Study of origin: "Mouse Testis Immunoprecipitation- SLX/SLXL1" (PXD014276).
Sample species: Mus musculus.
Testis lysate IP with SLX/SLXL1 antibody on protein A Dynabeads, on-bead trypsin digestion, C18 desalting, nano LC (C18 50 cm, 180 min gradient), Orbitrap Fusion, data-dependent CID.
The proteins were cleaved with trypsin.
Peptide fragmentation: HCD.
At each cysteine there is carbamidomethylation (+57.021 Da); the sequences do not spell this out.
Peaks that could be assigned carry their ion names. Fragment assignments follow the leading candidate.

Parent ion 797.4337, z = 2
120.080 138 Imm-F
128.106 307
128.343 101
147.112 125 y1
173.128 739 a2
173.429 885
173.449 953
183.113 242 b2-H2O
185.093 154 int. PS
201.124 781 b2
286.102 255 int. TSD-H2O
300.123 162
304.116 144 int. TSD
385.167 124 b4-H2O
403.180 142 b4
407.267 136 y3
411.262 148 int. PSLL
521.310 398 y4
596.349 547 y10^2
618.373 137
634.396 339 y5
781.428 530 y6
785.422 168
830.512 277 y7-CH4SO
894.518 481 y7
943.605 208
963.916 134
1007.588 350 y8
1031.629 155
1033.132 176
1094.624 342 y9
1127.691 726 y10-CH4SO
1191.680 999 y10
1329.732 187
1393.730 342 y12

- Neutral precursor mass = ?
  With 1.00728 as the proton mass, (m/z − 1.00728) × 2 = 1592.853 Da.

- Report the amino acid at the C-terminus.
  K = lysine.

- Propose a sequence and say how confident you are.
  VTSDPSLLM[Oxidation]LNFLK (0.99)

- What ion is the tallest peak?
  The peak at m/z 1191.680 is y10: the last 10 residues (PSLLMLNFLK), charge 1+.

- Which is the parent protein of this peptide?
  Tudor domain-containing protein 6 (Tdrd6, P61407), residues 747 to 760.

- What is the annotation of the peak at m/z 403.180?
  Ion b4 is the peak at m/z 403.180: the first 4 residues (VTSD), charge 1+.

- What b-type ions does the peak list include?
  b2 and b4.